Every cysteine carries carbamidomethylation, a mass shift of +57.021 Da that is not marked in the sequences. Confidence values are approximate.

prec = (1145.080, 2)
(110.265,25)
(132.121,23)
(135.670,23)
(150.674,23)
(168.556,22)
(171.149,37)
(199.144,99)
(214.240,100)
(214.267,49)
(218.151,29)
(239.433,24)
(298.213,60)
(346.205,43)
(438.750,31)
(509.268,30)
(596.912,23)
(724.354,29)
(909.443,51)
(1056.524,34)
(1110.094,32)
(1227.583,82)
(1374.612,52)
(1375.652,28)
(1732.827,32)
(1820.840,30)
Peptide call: VVVATSTSGLFGNFGQTNYGAAK
How sure: 90%
Next best: none in contention
Modified residues: none | Elemental formula: C102H157N27O33 | Theoretical neutral mass: 2288.1437 Da | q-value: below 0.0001 | Source protein: Putative short-chain type dehydrogenase/reductase Rv0148 (Rv0148, P96825) | Location: 146-168 | Precursor neutral mass: 2288.145 Da | Residues the ladder does not order: A4-S6, T7-F11, G12-N13, G15-Q16, T17-N18, G20-A21, A22-K23
Annotated peaks:
y2: 218.151
y4: 346.205
y5: 509.268
y7: 724.354
y9: 909.443
y10: 1056.524
y12: 1227.583
y17: 1732.827
b2: 199.144
b3: 298.213
a2: 171.149

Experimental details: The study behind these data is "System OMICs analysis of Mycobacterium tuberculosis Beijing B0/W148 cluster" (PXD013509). Organism(s): Mycobacterium tuberculosis. Recorded for this sample: material: cells; medium: Middlebrook 7H9 with OADC; extract: whole-cell lysate, in-gel trypsin digest. For digestion, trypsin was used. Recorded on Q Exactive.